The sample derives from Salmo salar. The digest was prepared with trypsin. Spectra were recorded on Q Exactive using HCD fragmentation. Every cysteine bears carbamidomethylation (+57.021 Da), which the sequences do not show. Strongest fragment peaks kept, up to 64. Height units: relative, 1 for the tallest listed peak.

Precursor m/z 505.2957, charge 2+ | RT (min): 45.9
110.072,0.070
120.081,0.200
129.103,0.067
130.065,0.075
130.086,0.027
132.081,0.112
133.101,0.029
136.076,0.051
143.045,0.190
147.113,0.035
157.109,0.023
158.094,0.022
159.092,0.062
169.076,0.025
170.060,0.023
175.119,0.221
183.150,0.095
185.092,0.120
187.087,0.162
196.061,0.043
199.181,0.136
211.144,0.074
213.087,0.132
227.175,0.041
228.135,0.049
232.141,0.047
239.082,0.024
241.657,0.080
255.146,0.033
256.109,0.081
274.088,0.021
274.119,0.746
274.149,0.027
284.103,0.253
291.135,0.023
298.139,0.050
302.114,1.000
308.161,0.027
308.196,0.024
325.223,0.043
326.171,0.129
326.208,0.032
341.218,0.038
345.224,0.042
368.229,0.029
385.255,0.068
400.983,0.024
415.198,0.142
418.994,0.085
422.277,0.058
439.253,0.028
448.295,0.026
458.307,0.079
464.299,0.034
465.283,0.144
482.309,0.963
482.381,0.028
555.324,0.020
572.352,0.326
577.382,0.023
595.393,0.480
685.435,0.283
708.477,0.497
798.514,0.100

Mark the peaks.
y1 +R 175.119
y3 +PI 385.255
y4 +P 482.309
y4^2 241.657
y5 +I 595.393
y6 +I 708.477
b2 +DW 302.114
b3 +I 415.198
y1-H2O 157.109
y1-NH3 158.094
y3-NH3 368.229
y4-H2O 464.299
y4-NH3 465.283
b2-H2O 284.103
a2 274.119
internal IP-CO 183.150
internal II-CO 199.181
internal IP 211.144
internal II 227.175
internal IPP 308.196
immonium W 159.092

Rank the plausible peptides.
DWIIPPIR
Certainty: almost certain, 99%